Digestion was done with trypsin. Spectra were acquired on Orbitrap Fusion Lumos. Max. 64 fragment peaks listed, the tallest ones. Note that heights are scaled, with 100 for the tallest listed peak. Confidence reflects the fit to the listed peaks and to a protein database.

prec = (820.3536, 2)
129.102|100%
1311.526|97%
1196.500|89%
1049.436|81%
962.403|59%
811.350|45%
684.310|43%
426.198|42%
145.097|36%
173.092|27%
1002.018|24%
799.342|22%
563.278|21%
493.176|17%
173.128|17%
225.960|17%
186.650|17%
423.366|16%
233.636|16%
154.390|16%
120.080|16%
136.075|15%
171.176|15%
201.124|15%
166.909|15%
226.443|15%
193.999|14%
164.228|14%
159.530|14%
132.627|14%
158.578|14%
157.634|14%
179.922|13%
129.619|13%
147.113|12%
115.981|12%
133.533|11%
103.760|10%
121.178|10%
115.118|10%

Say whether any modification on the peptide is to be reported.
The answer is no.

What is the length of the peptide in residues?
The peptide has 13 residues.

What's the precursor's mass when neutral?
The expression (m/z − 1.00728) × 2 evaluates to 1638.693 Da.

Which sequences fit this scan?
  EAKDFSYDNMYTR	firm, 99%

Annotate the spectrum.
immonium F 120.080 | immonium Y 136.075 | a2 173.092 | b4-H2O 426.198 | y5 684.310 | y6 799.342 | precursor-H2O(2+) 811.350 | y7 962.403 | y8 1049.436 | y9 1196.500 | y10 1311.526

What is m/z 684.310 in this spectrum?
The peak at m/z 684.310 is assigned to y5, which represents the last 5 residues (NMYTR), charge 1+.

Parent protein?
Uncharacterized protein (CTM46_00600, A0A2D3LHS1), residues 659 to 671; number of other genes with the same peptide: 13.

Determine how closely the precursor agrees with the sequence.
The calculated m/z comes out at 820.3565, for an error of -3.5 ppm.